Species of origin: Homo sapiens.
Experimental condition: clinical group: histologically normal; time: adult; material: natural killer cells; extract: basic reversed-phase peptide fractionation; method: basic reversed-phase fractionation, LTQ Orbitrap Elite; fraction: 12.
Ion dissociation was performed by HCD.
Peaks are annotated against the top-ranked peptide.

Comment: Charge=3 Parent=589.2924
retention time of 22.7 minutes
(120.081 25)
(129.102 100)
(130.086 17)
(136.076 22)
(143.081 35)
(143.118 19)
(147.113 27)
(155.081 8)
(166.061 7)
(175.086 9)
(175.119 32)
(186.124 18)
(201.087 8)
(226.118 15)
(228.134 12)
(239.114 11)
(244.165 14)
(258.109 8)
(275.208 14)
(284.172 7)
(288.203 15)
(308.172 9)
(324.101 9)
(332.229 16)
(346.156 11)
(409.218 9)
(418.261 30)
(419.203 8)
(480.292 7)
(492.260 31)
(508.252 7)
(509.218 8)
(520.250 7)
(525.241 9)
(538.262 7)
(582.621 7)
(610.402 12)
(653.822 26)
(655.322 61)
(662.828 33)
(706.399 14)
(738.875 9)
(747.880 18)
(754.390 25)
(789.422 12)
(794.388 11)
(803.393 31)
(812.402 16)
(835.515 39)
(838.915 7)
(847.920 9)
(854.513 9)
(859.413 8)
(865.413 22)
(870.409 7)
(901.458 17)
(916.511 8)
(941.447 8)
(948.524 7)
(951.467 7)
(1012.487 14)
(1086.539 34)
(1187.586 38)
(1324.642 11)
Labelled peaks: {"129.102": "y_1-H2O", "655.322": "y_5", "1187.586": "y_10", "143.081": "b_2", "1086.539": "y_9", "662.828": "y_11(2+)", "492.260": "y_4", "803.393": "y_14-H2O(2+)", "147.113": "y_1", "653.822": "y_11-H2O(2+)", "754.390": "y_6", "120.081": "Imm-F", "865.413": "b_9", "136.076": "Imm-Y", "747.880": "y_13(2+)", "186.124": "int. GK", "130.086": "y_1-NH3", "901.458": "y_7", "332.229": "y_3", "812.402": "y_14(2+)", "275.208": "y_2", "1012.487": "b_10", "1324.642": "y_11", "239.114": "int. HT", "346.156": "int. C[Carbamidomethyl]GK", "308.172": "int. GIH", "324.101": "int. YC[Carbamidomethyl]", "738.875": "y_13-H2O(2+)", "409.218": "int. GIHT", "847.920": "y_15(2+)", "258.109": "int. AEG", "201.087": "int. AE", "509.218": "int. YC[Carbamidomethyl]GK", "538.262": "int. QFVY", "838.915": "y_15-H2O(2+)"}
Best hit: AAEGIHTGQFVYC[Carbamidomethyl]GKK
ID confidence: firm, 99%
PTMs: carbamidomethylation on C13; Formula: C78H120N22O23S; Monoisotopic mass: 1764.8617 Da; Protein match: Large ribosomal subunit protein uL2 (RPL8, P62917); Protein positions: 78-93; Species: Homo sapiens; Precursor neutral mass: 1764.855 Da